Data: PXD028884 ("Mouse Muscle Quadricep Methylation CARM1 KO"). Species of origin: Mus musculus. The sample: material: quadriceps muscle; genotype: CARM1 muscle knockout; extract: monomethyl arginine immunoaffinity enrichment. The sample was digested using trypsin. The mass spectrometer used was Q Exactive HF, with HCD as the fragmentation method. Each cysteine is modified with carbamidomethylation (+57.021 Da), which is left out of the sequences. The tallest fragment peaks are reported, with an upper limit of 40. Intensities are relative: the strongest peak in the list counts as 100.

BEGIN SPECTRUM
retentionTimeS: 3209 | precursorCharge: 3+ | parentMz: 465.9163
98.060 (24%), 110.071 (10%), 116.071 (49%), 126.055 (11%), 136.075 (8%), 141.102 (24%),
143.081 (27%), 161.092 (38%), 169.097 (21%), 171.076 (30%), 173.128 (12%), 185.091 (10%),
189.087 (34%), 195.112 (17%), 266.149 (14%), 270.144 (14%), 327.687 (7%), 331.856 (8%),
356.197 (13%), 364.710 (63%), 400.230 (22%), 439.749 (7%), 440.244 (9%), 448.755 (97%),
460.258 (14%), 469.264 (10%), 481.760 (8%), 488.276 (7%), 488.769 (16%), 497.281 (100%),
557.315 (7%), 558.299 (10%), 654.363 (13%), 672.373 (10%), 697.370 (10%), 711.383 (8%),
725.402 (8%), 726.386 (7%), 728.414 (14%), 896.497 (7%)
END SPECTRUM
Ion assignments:
| m/z | ion |
|---|---|
| 728.41 | y7 |
| 364.71 | y7++ |
| 400.23 | y8++ +A |
| 896.50 | y9 +P |
| 448.76 | y9++ |
| 497.28 | y10++ +P |
| 189.09 | b2 +ST |
| 711.38 | y7-NH3 |
| 356.20 | y7-NH3++ |
| 439.75 | y9-H2O++ |
| 440.24 | y9-NH3++ |
| 488.28 | y10-H2O++ |
| 488.77 | y10-NH3++ |
| 171.08 | b2-H2O |
| 270.14 | b3-H2O |
| 161.09 | a2 |
| 141.10 | int. PA-CO |
| 169.10 | int. PA |
| 185.09 | int. PS |
| 195.11 | int. PP |
| 266.15 | int. PPA |
Candidate peptides: {"STVDPPAPSAGR(me)GR(me)": "35%", "other": "65%"}